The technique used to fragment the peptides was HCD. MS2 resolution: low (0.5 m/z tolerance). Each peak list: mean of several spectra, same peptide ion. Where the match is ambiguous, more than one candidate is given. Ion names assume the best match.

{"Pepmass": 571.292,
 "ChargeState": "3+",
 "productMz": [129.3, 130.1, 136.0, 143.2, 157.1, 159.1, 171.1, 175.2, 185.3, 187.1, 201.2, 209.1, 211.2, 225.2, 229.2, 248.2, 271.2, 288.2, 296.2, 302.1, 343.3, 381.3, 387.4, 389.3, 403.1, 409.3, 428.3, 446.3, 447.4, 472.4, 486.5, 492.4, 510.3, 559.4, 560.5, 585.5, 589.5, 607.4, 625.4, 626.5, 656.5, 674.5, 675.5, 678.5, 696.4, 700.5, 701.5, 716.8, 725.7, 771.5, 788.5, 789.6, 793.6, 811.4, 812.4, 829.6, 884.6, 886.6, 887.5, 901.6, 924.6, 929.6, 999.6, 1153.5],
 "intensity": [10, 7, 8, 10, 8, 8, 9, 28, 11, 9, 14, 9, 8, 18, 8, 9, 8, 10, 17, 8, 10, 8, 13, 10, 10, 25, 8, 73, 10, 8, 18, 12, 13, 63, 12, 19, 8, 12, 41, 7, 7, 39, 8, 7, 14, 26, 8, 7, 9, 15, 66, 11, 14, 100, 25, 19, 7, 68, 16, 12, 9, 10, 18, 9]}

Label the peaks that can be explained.
- 175.2: y1
- 288.2: y2
- 389.3: y3
- 446.3: y4
- 559.4: y5
- 674.5: y6
- 788.5: y7
- 901.6: y8
- 225.2: b2
- 296.2: b3
- 409.3: b4
- 510.3: b5
- 625.4: b6
- 696.4: b7
- 811.4: b8
- 924.6: b9
- 1153.5: b11
- 428.3: y4-H2O
- 656.5: y6-H2O
- 771.5: y7-NH3
- 884.6: y8-NH3
- 999.6: y9-NH3
- 492.4: b5-H2O
- 607.4: b6-H2O
- 678.5: b7-H2O
- 381.3: a4
- 447.4: y4 M+1
- 560.5: y5 M+1
- 626.5: b6 M+1
- 675.5: y6 M+1
- 789.6: y7 M+1
- 812.4: b8 M+1

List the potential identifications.
HSAITDADLNDLGTLR, probability 99%

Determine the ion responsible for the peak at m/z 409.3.
The ion b4 gives the peak at m/z 409.3; it corresponds to the first 4 residues (HSAI), charge 1+.

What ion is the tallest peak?
That peak, m/z 811.4, is b8: the first 8 residues (HSAITDAD), charge 1+.

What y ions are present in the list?
y1, y2, y3, y4, y5, y6, y7 and y8.

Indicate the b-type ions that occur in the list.
b2, b3, b4, b5, b6, b7, b8, b9 and b11.